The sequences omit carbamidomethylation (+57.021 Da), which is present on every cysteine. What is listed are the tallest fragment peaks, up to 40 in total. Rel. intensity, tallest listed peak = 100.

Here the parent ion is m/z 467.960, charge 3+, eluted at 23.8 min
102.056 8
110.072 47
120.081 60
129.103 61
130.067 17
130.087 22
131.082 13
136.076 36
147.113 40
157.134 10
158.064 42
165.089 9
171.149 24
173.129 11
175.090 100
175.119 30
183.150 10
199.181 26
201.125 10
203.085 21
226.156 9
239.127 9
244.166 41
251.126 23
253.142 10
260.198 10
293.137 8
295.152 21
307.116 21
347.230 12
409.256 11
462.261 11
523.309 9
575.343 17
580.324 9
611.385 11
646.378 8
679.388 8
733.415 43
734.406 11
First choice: LIDRLPHLSLPK
Reliability: 90%
Chemical formula: C65H112N18O16; Calculated monoisotopic mass: 1400.8504 Da; Intensity explained: 30%; Cleavages seen: 4 of 11; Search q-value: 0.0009; Protein match: Serine aminopeptidase S33 domain-containing protein (NITMOv2_4550, A0A0K2GJ96); Organism: Nitrospira moscoviensis; Measured neutral mass: 1400.858 Da
Peaks accounted for:
| m/z | ion |
|---|---|
| 110.072 | imm H |
| 129.103 | y1-H2O |
| 130.087 | y1-NH3 |
| 147.113 | y1 |
| 199.181 | a2 |
| 226.156 | y2-H2O |
| 244.166 | y2 |
| 523.309 | b9(2+) |
| 611.385 | b5 |

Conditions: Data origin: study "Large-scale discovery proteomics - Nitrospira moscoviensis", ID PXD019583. Biological source: Nitrospira moscoviensis. Conditions of this sample: strain: M-1; genome: NZ_CP011801.1; material: cells; medium: NOB mineral salts medium with nitrite; setting: membrane bioreactor, steady state; extract: membrane protein fraction (DDM solubilised). Digest: trypsin. The spectra were recorded on Q Exactive.